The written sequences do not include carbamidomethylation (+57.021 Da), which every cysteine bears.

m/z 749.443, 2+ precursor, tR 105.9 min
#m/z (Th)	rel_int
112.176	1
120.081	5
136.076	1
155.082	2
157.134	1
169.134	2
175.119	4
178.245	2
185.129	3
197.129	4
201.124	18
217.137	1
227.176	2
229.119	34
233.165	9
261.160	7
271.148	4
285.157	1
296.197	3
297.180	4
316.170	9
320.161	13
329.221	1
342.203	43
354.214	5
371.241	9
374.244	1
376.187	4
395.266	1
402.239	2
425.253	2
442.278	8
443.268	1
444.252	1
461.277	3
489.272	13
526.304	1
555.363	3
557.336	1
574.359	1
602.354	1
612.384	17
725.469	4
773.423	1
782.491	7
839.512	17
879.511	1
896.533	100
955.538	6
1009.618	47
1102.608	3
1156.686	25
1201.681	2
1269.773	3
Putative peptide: DLLFIGGGIGLAPVR
Posterior probability: 0.99
Runners-up: nothing close
Modifications: none; Monoisotopic mass: 1496.8715 Da; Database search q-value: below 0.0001; Precursor neutral mass: 1496.871 Da; Residues whose order the peaks leave open: D1-L2, P13-V14
Peak assignments: 896.533 (y10), 1009.618 (y11), 342.203 (b3), 229.119 (b2), 1156.686 (y12), 201.124 (a2), 839.512 (y9), 612.384 (y6), 489.272 (b4), 371.241 (y3), 233.165 (LF-CO internal), 442.278 (y4), 261.160 (LF internal), 782.491 (y8), 354.214 (y3-NH3), 120.081 (immonium F), 175.119 (y1), 197.129 (PV internal), 725.469 (y7), 185.129 (LA internal), 461.277 (a4), 555.363 (y5), 1269.773 (y13), 169.134 (PV-CO internal), 425.253 (y4-NH3), 227.176 (LL internal), 602.354 (b5), 157.134 (LA-CO internal), 374.244 (LLF internal), 773.423 (b8), 879.511 (y10-NH3), 285.157 (IGGG internal), 574.359 (a5)

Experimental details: The sample under study is from Moorella thermoacetica ATCC 39073. Sample conditions: strain: ATCC 39073. The enzyme used for digestion was trypsin. Acquired on Orbitrap Fusion Lumos with HCD.